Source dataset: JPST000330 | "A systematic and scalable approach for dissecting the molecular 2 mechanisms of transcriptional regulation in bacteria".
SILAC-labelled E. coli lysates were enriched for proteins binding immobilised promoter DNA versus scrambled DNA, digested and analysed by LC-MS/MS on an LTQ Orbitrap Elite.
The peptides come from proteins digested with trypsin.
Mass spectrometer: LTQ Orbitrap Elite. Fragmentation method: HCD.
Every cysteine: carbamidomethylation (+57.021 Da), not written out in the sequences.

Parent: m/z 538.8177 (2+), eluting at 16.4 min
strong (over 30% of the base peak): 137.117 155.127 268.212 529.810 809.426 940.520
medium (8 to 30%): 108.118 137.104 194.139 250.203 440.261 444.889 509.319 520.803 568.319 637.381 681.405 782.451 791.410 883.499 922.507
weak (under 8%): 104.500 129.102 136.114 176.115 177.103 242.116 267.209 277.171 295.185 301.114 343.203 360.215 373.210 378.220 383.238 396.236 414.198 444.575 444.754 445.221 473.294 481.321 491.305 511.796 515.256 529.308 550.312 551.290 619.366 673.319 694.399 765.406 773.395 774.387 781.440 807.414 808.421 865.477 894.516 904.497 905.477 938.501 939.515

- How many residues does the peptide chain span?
  10 residues long.

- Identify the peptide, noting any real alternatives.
  K(+8.01)GTTLQGDLK(+8.01)
Estimated probability: 99%
Other candidates: -

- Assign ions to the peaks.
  [(137.117, "y1-18"), (155.127, "y1"), (194.139, "b2"), (250.203, "y2-18"), (268.212, "y2"), (295.185, "b3"), (301.114, "internal QGD"), (343.203, "internal TLQ"), (373.210, "internal GTTL"), (378.220, "b4-18"), (383.238, "y3"), (396.236, "b4"), (414.198, "internal LQGD"), (440.261, "y4"), (481.321, "a5"), (491.305, "b5-18"), (509.319, "b5"), (529.810, "prec-18^2"), (550.312, "y5-18"), (551.290, "y5-17"), (568.319, "y5"), (619.366, "b6-18"), (637.381, "b6"), (681.405, "y6"), (694.399, "b7"), (781.440, "a8"), (782.451, "y7"), (791.410, "b8-18"), (809.426, "b8"), (883.499, "y8"), (894.516, "a9"), (904.497, "b9-18"), (905.477, "b9-17"), (922.507, "b9"), (940.520, "y9")]

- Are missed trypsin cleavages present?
  Missed cleavages: none.

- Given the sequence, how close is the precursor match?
  With a calculated m/z of 538.8177, the error comes to 0.0 ppm.